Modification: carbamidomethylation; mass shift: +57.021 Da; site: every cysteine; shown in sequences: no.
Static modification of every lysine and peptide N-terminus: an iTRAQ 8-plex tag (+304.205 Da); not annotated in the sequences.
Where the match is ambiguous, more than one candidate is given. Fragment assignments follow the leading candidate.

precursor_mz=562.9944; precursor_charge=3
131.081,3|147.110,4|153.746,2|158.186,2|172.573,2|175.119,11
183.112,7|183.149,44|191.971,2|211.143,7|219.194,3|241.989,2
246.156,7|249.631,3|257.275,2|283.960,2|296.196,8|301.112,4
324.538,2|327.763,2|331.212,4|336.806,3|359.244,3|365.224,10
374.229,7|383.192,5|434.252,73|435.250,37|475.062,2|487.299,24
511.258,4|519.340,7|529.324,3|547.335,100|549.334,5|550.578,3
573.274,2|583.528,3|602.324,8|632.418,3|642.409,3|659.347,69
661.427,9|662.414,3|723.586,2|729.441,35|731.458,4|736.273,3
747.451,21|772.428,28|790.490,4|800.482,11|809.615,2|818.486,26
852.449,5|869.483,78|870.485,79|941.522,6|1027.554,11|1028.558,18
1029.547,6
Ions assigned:
mz,ion
547.335,b2
870.485,y8+i
869.483,y8
434.252,b1
659.347,y6
183.149,int. PI-28
435.250,y8^2
729.441,b4-18
772.428,y7
818.486,b5
487.299,y4
747.451,b4
800.482,b5-18
175.119,y1
1027.554,y10
602.324,y5
519.340,a2
211.143,int. PI
246.156,y2
383.192,int. PIGD
852.449,y8-17
301.112,int. GDQ
359.244,y3
632.418,a3
529.324,b2-18
642.409,b3-18
Candidate: ELISAPIGDQIAR
Probability: 99%
Modifications: only the fixed ones; Theoretical neutral mass: 1685.9619 Da; Intensity explained: 83%; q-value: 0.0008; Taxon: Phaeodactylum tricornutum; Neutral mass: 1685.961 Da

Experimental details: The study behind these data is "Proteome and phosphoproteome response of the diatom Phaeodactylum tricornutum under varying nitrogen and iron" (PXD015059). The origin of the sample is Phaeodactylum tricornutum. Sample details: material: cells. Protease used: trypsin. Spectrometer: LTQ Orbitrap Velos.